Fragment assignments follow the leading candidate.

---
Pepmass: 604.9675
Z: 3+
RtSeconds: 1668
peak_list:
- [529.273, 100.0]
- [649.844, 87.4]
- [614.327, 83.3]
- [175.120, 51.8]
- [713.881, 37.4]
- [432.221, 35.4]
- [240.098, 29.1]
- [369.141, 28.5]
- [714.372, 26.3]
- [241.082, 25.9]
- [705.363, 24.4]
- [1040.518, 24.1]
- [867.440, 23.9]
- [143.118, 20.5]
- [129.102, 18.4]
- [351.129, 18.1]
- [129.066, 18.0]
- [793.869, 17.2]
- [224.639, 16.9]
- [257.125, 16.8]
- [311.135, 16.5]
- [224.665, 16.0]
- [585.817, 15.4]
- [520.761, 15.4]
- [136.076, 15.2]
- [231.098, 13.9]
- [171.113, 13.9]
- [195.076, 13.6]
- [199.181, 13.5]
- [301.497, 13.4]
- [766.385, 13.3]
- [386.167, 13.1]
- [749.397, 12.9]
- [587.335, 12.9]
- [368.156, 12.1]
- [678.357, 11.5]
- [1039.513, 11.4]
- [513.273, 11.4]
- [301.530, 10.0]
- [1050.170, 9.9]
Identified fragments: 129.066: internal AG, 143.118: internal GL-CO, 171.113: internal GL, 175.120: y(1)+, 231.098: a(2)+, 241.082: b(2)-H2O+, 257.125: internal QQ, 368.156: internal EQQ-H2O, 369.141: b(3)-H2O+, 386.167: internal EQQ, 432.221: y(3)+, 520.761: y(9)-NH3++, 529.273: y(9)++, 585.817: y(10)++, 614.327: y(11)++, 649.844: y(12)++, 705.363: y(13)-NH3++, 713.881: y(13)++, 1040.518: y(9)-NH3+
Rank 1: EEQQAGLPSGRLDQER (prob. 90%)
Mods: none; Chemical formula: C73H121N25O29; Precursor mass error: +2.5 ppm; Share of listed intensity explained: 66%

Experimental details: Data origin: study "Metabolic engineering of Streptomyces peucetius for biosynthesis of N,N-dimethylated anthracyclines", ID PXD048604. Source organism: Streptomyces peucetius subsp. caesius. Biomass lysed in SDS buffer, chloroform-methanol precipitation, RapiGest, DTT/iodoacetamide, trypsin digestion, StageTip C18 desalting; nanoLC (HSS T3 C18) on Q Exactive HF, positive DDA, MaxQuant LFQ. The digestion used trypsin. Setup: Q Exactive HF, HCD.